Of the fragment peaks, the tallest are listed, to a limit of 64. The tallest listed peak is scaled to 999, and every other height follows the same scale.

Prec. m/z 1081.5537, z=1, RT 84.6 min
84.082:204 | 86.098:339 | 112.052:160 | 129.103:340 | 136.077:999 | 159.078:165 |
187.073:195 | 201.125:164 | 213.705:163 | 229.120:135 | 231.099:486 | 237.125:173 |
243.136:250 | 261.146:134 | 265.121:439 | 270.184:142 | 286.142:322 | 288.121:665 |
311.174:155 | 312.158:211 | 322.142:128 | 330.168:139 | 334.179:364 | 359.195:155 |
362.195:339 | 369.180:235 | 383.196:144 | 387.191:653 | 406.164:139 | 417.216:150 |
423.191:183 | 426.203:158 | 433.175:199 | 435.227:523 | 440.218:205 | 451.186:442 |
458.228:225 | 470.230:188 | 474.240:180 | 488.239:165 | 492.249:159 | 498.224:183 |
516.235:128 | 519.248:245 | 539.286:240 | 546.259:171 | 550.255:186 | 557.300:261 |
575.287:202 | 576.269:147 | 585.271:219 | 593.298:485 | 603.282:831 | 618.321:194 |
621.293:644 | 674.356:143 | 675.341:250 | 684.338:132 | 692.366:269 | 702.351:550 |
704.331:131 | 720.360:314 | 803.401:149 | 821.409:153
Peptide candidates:
1. GLYTGEVTEI (99%)
Elemental formula: C48H76N10O18; Precursor error: +11.6 ppm; Intensity explained: 54%; Cleavages seen: 6 of 9; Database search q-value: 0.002
Marked peaks: 86.10: imm. L/I, 136.08: imm. Y, 243.14: y2-H2O, 261.15: y2, 286.14: internal GEV, 288.12: internal TGE, 312.16: internal EVT-H2O, 322.14: internal YTG, 330.17: internal EVT, 334.18: b3, 362.20: y3, 387.19: internal TGEV, 435.23: b4, 451.19: internal YTGE, 474.24: b5-H2O, 492.25: b5, 593.30: a6, 603.28: b6-H2O, 621.29: b6, 692.37: a7, 702.35: b7-H2O, 720.36: b7, 803.40: b8-H2O, 821.41: b8

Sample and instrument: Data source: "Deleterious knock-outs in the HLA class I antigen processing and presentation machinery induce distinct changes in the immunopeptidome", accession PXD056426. The sample material stems from Homo sapiens. The sample: strain: HAP1; material: cultured cells; extract: HLA class I immunopeptides (W6/32 immunoprecipitation). The experiment did not involve protease digestion of the sample. Acquisition: HCD on Q Exactive HF.